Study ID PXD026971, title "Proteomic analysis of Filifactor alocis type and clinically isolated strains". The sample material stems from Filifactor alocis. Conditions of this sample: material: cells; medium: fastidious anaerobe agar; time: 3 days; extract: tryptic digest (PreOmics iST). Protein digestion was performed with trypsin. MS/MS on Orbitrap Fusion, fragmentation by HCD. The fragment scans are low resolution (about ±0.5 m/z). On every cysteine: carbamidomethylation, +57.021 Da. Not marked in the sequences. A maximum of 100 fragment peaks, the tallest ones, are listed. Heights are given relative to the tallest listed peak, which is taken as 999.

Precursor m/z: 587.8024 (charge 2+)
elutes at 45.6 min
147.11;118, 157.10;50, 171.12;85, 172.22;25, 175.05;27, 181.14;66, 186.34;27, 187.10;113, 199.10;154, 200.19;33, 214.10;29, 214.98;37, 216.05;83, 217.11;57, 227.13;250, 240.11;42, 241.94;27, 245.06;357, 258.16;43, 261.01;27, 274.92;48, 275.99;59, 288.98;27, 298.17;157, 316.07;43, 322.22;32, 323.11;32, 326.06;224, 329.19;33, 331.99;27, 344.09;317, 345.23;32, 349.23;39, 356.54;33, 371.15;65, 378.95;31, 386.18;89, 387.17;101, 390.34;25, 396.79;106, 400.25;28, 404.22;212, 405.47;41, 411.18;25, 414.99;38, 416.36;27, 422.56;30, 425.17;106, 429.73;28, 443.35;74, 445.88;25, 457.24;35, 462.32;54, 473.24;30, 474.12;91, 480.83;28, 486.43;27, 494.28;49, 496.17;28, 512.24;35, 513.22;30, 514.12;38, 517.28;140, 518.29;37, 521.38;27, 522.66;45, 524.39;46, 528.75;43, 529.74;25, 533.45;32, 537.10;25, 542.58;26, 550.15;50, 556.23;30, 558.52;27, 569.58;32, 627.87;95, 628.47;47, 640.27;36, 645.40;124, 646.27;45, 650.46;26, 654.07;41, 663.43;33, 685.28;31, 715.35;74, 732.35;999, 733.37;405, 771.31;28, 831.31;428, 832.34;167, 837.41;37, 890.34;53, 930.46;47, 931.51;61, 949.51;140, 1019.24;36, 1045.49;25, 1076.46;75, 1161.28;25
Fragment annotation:
147.11	y1+ +K
404.22	y3+ +QE
517.28	y4+ +I
645.40	y5+ +Q
732.35	y6+ +S
831.31	y7+ +V
930.46	y8+ +V
1045.49	y9+ +D
245.06	b2+ +ED
344.09	b3+ +V
771.31	b7+
258.16	y2-H2O+
386.18	y3-H2O+
387.17	y3-NH3+
715.35	y6-NH3+
227.13	b2-H2O+
326.06	b3-H2O+
425.17	b4-H2O+
512.24	b5-H2O+
640.27	b6-H2O+
316.07	a3+
518.29	y4+ isotope
646.27	y5+ isotope
733.37	y6+ isotope
832.34	y7+ isotope
Top candidate: EDVVSQIQEK
Certainty: near certain
Formula: C49H83N13O20
Mass error: +2.1 ppm
Matched intensity: 56%
Bonds covered: 8 of 9
Organism: Filifactor alocis
Residues whose order the peaks leave open: Q8-E9